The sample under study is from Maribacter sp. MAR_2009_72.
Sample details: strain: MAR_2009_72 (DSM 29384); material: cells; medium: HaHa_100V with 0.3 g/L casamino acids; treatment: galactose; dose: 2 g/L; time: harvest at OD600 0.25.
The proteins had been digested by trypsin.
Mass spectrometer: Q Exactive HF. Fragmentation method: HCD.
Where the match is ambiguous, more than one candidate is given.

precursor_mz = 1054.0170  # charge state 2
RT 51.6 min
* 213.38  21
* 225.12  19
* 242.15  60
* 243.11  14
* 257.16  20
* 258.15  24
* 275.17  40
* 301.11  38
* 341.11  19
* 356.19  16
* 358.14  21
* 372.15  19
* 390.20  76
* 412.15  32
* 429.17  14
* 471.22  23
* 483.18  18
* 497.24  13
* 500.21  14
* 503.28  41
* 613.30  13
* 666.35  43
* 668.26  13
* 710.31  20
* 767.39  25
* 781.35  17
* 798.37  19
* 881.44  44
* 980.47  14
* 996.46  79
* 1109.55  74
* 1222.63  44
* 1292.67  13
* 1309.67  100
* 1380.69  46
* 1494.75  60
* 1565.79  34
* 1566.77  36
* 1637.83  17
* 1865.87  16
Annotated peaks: 275.17 y2, 390.20 y3, 503.28 y4, 666.35 y5, 767.39 y6, 881.44 y7, 996.46 y8, 1109.55 y9, 1222.63 y10, 1309.67 y11, 1380.69 y12, 1494.75 y13, 1565.79 y14, 1865.87 y17, 242.15 b2, 356.19 b3, 471.22 b4, 613.30 b6, 798.37 b8, 257.16 y2-18, 258.15 y2-17, 225.12 b2-17, 710.31 b7-17, 781.35 b8-17, 980.47 b10-18, 243.11 int QN, 301.11 int NDA, 358.14 int QND, 372.15 int NDAA, 429.17 int QNDA
Possible sequences: {"IQNDAANASLIDNTYIDQK": "99%"}
Modified residues: none
Chemical formula: C89H143N25O34
Share of listed intensity explained: 85%
Bonds covered: 16 of 18
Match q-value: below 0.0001
Order not fixed by the main ion series: I1-Q2, Q18-K19